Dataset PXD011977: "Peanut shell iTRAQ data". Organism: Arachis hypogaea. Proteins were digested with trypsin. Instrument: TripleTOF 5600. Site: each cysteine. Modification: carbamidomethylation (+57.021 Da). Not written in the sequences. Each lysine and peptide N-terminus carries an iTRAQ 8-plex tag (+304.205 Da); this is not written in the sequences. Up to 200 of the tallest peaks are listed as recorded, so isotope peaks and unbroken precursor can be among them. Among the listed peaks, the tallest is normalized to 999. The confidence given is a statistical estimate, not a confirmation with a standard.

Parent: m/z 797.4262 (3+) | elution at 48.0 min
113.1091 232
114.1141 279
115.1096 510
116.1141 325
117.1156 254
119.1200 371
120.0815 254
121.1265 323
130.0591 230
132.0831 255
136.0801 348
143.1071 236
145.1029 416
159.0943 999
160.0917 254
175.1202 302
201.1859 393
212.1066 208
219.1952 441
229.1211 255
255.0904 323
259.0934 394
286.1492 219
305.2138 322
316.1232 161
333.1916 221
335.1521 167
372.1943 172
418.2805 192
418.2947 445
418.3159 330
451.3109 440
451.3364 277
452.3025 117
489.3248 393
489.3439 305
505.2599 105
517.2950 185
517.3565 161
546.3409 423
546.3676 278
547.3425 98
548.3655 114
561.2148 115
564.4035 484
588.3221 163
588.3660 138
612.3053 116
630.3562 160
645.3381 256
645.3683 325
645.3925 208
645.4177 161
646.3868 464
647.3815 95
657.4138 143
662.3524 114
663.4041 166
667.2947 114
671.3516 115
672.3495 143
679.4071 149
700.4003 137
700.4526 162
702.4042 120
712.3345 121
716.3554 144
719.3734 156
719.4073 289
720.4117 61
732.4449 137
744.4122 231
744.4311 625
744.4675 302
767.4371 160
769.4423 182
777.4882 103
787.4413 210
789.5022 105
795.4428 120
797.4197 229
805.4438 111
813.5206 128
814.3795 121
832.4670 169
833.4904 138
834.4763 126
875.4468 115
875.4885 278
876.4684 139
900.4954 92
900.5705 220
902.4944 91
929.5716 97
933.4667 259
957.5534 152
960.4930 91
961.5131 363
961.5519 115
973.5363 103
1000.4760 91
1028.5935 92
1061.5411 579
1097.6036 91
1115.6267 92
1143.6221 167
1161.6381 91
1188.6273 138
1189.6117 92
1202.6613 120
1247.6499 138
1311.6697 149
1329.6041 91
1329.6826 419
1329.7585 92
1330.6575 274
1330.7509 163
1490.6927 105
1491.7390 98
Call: LAGPGSLGADGEWMVGAAIGTR
Confidence in the match: 99%
Modified residues: only the fixed ones | Molecular formula: C97[13C]7H168N29[15N]O32S | Monoisotopic mass: 2389.2367 Da | Error: +8.4 ppm | Matched intensity: 32% | Backbone bonds with an ion: 15 of 21 | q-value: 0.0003 | Order not fixed by the main ion series: P4-S6, G11-E12, G16-A17, A18-I19, G20-T21
Fragment ions:
* 175.1202 = y1
* 333.1916 = y3
* 517.2950 = y5
* 645.3683 = y7
* 744.4311 = y8
* 875.4885 = y9
* 1061.5411 = y10
* 1490.6927 = y15
* 418.2947 = b1
* 489.3248 = b2
* 546.3409 = b3
* 787.4413 = b6
* 957.5534 = b8
* 1028.5935 = b9
* 1143.6221 = b10
* 1329.6826 = b12
* 769.4423 = b6-H2O
* 1311.6697 = b12-H2O
* 1115.6267 = a10
* 159.0943 = imm. W
* 113.1091 = tag reporter
* 114.1141 = tag reporter
* 115.1096 = tag reporter
* 116.1141 = tag reporter
* 117.1156 = tag reporter
* 119.1200 = tag reporter
* 547.3425 = b3 isotope